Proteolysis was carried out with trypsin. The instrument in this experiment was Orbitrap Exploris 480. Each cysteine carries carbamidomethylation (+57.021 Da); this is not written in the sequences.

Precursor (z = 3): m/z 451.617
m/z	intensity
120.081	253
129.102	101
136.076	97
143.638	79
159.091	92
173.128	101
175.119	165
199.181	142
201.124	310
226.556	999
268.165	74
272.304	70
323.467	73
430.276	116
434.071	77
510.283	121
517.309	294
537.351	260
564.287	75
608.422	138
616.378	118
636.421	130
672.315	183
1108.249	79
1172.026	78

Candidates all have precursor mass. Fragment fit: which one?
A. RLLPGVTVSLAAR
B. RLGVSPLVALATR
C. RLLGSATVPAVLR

Chosen: A (RLLPGVTVSLAAR).

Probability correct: 99%
Matched peaks: 175.119 is y1, 268.165 is internal LPG, 430.276 is y4, 517.309 is y5, 537.351 is b5, 608.422 is a6, 616.378 is y6, 636.421 is b6